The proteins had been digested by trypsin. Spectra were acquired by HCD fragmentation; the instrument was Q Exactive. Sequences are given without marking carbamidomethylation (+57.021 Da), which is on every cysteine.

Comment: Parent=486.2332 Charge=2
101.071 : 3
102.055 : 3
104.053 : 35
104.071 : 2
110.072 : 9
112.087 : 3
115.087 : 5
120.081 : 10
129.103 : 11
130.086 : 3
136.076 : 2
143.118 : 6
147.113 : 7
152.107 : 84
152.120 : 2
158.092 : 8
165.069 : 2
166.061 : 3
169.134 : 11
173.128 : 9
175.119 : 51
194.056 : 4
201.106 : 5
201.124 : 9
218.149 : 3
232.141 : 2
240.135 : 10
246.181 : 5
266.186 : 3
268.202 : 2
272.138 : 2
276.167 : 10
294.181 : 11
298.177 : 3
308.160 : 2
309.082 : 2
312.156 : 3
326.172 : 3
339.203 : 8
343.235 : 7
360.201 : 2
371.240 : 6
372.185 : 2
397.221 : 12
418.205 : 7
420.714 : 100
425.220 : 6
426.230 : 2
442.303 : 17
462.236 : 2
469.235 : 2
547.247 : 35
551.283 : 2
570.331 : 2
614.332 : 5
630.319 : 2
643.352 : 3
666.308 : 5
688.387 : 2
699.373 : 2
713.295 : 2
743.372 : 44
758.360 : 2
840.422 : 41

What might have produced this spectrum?
MPK(+68.03)EQDR [confident, 98%]

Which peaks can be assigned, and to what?
y1 175.119; y3 418.205; y4 547.247; y5 743.372; y5++ 372.185; y6 840.422; y6++ 420.714; b3 425.220; y1-NH3 158.092; y2-H2O 272.138; a2 201.106; PK(+68.03)-CO internal 266.186; PK(+68.03) internal 294.181; K(+68.03)E-CO internal 298.177; K(+68.03)E-H2O internal 308.160; K(+68.03)E internal 326.172; PK(+68.03)EQ internal 551.283; PK(+68.03)EQD internal 666.308; Q immonium 101.071; E immonium 102.055; M immonium 104.053; R-NH3 immonium 112.087

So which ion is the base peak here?
m/z 420.714 is due to y6++, that is, the last 6 residues (PKEQDR), charge 2+.

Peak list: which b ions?
b3.

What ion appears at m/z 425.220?
The peak at m/z 425.220 is assigned to b3, which represents the first 3 residues (MPK), charge 1+.